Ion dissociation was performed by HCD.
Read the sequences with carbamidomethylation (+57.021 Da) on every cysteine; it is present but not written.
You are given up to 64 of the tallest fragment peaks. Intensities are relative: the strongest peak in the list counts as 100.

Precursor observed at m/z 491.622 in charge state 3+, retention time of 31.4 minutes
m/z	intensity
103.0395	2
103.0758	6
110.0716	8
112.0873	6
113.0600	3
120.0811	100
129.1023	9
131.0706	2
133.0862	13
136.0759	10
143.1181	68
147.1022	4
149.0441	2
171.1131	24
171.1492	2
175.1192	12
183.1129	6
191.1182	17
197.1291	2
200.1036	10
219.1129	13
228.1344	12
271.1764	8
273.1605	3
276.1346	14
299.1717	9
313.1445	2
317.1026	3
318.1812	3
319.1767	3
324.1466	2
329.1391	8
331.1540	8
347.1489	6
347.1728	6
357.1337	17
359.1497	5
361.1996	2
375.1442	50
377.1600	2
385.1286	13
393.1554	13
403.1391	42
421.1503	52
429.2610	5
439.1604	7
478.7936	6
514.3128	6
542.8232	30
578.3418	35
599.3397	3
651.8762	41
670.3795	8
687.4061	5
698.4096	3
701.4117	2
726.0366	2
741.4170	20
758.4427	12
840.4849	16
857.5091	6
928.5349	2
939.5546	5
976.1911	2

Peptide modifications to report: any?
No reportable modification.

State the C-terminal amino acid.
Arginine (R).

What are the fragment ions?
y1 at 175.1192 | y2 at 361.1996 | y5 at 687.4061 | y6 at 758.4427 | y7 at 857.5091 | y7^2+ at 429.2610 | y8^2+ at 478.7936 | y9^2+ at 514.3128 | y10^2+ at 542.8232 | y11^2+ at 578.3418 | y12^2+ at 651.8762 | y13^2+ at 701.4117 | b2 at 171.1131 | b3 at 318.1812 | y4-17 at 599.3397 | y5-17 at 670.3795 | y6-17 at 741.4170 | y7-17 at 840.4849 | y8-17 at 939.5546 | a2 at 143.1181 | int. FA-28 at 191.1182 | int. AGA at 200.1036 | int. FA at 219.1129 | int. GAV at 228.1344 | int. FAG at 276.1346 | int. AGAV at 299.1717 | int. FAGA at 347.1728 | imm R-17 at 112.0873 | imm F at 120.0811

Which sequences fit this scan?
AVFAGAVVAAVRWR [99%]

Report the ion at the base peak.
m/z: 120.0811 | Ion: imm F | Description: the immonium ion of phenylalanine

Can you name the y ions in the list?
y1, y2, y5, y6, y7, y8, y9, y10, y11, y12 and y13.